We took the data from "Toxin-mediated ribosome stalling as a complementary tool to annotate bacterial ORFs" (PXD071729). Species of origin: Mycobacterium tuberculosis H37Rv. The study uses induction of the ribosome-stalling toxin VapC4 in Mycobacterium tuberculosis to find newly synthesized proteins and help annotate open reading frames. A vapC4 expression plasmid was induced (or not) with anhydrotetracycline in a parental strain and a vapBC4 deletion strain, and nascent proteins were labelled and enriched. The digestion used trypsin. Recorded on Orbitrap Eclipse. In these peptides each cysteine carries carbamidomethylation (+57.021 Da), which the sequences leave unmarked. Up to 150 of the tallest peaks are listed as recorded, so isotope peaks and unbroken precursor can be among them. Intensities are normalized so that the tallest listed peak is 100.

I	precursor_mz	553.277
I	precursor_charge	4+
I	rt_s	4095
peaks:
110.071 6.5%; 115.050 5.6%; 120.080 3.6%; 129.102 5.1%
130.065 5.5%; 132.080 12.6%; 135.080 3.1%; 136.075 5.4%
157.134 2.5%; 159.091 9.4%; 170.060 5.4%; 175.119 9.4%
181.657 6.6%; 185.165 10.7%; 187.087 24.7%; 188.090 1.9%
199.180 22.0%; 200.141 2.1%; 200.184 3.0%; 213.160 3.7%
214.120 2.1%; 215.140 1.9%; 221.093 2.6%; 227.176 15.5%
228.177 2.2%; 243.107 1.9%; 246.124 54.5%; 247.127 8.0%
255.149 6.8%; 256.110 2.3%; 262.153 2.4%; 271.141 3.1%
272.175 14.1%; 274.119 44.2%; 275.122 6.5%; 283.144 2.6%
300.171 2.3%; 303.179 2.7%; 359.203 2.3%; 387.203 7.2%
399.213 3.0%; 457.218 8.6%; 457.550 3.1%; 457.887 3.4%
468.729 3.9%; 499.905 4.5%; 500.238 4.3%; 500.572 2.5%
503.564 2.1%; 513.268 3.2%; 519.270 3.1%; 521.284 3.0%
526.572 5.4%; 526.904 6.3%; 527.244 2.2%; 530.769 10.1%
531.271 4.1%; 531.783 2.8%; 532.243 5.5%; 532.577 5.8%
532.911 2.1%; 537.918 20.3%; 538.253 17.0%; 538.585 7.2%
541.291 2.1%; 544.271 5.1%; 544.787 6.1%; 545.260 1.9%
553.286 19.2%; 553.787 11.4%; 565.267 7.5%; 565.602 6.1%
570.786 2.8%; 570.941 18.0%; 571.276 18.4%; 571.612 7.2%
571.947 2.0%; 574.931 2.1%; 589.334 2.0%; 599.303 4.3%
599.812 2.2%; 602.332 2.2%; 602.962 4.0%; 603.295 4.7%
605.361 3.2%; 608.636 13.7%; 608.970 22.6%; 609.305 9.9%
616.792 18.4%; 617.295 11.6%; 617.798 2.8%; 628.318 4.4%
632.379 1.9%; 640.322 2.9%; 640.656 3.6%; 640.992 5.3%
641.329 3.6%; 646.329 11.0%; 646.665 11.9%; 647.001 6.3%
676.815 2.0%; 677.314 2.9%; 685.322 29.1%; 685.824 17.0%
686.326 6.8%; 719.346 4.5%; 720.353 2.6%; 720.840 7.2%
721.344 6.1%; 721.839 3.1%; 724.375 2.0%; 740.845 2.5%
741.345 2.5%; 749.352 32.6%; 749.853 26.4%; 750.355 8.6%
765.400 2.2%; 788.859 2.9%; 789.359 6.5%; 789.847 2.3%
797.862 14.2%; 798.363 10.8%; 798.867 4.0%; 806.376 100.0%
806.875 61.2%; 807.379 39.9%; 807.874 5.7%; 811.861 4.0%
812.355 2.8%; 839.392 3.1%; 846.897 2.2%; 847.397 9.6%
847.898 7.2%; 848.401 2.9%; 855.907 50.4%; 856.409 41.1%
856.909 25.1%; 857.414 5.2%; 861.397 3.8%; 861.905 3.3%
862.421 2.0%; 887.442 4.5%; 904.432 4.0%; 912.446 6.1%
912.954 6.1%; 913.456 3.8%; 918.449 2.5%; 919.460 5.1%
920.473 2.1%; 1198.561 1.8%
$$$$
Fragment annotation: y1 +R = 175.119; y2 +S = 262.153; y3 +H = 399.213; y5 +AA = 541.291; y6 +S = 628.318; y8 +FE = 904.432; y9(2+) +R = 530.769; y11(2+) +GD = 616.792; y12(2+) +H = 685.322; y12(3+) = 457.218; y13(2+) +A = 720.840; y14(2+) +G = 749.352; y14(3+) = 499.905; y15(2+) +N = 806.376; y15(3+) = 537.918; y16(2+) +V = 855.907; y16(3+) = 570.941; y17(2+) +L = 912.446; y17(3+) = 608.636; y18(3+) +L = 646.329; b2 +SW = 274.119; b3 +L = 387.203; y12-NH3(2+) = 676.815; y14-NH3(2+) = 740.845; y15-NH3(2+) = 797.862; y16-H2O(2+) = 846.897; y16-NH3(2+) = 847.397; b2-H2O = 256.110; b16-NH3(2+) = 862.421; a2 = 246.124; int LV-CO = 185.165; int LL-CO = 199.180; int LV = 213.160; int VN = 214.120; int LL = 227.176; int NGA = 243.107; int VNG = 271.141; int WL-CO = 272.175; int WL = 300.171; H immonium = 110.071; F immonium = 120.080; W immonium = 159.091; int LL-CO iso1 = 200.184; int LL iso1 = 228.177; a2 iso1 = 247.127; b2 iso1 = 275.122; y12(3+) iso1 = 457.550; y12(3+) iso2 = 457.887; y14(3+) iso1 = 500.238; y14(3+) iso2 = 500.572; y9(2+) iso1 = 531.271; y15(3+) iso1 = 538.253; y15(3+) iso2 = 538.585; y16(3+) iso1 = 571.276; y16(3+) iso2 = 571.612; y16(3+) iso3 = 571.947; y17(3+) iso1 = 608.970; y17(3+) iso2 = 609.305; y11(2+) iso1 = 617.295; y11(2+) iso2 = 617.798; y18(3+) iso1 = 646.665; y18(3+) iso2 = 647.001; y12-NH3(2+) iso1 = 677.314; y12(2+) iso1 = 685.824; y12(2+) iso2 = 686.326; y13(2+) iso1 = 721.344; y13(2+) iso2 = 721.839; y14-NH3(2+) iso1 = 741.345; y14(2+) iso1 = 749.853; y14(2+) iso2 = 750.355; y15-NH3(2+) iso1 = 798.363; y15-NH3(2+) iso2 = 798.867; y15(2+) iso1 = 806.875; y15(2+) iso2 = 807.379; y15(2+) iso3 = 807.874; y16-NH3(2+) iso1 = 847.898; y16-NH3(2+) iso2 = 848.401; y16(2+) iso1 = 856.409; y16(2+) iso2 = 856.909; y16(2+) iso3 = 857.414; y17(2+) iso1 = 912.954; y17(2+) iso2 = 913.456
ID: SWLLVNGAHGDRFESAAHSR (0.99)
Formula: C96H144N32O29
Calculated monoisotopic mass: 2209.0777 Da
Matched intensity: 77%
Backbone bonds with an ion: 15 of 19
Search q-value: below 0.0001
Taxon: Mycobacterium tuberculosis
Measured neutral mass: 2209.079 Da
Residues the ladder does not order: S1-W2, G10-D11, F13-E14